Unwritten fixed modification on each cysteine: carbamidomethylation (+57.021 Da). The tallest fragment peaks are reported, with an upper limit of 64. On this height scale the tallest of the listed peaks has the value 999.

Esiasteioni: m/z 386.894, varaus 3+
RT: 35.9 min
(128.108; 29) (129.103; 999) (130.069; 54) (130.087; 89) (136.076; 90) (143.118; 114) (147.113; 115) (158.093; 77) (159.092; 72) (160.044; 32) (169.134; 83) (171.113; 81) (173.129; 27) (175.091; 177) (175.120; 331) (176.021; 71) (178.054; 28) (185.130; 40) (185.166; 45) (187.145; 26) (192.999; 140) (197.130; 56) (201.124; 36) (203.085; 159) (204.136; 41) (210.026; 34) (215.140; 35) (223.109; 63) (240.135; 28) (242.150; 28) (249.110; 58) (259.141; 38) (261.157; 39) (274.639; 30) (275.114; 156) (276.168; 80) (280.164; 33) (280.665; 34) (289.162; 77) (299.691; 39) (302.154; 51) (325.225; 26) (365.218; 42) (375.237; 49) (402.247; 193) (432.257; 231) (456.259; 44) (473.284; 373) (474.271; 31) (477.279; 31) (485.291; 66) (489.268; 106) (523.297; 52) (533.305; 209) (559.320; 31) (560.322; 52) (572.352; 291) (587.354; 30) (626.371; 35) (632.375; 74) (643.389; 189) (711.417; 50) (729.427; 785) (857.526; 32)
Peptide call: LGMKPVTGVTR
Reliability: 99%
Other contenders: none
Chemical formula: C50H91N15O14S
Explained intensity: 34%
Backbone bonds with an ion: 10 of 10
Protein: NAC-A/B domain-containing protein (CHLRE_15g635600v5, A0A2K3CWF7)
Residues: 60-70
Species: Chlamydomonas reinhardtii
Neutral mass: 1157.660 Da
Marked peaks:
175.120  y1+ +R
276.168  y2+ +T
375.237  y3+ +V
432.257  y4+ +G
533.305  y5+ +T
632.375  y6+ +V
729.427  y7+ +P
365.218  y7++
857.526  y8+ +K
523.297  y10++ +GM
171.113  b2+ +LG
302.154  b3+ +M
626.371  b6+ +KPV
158.093  y1-NH3+
259.141  y2-NH3+
711.417  y7-H2O+
143.118  a2+
325.225  internal KPV

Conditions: The sample was sourced from Chlamydomonas reinhardtii. The enzyme used for digestion was trypsin. Instrument of acquisition: Orbitrap Exploris 480.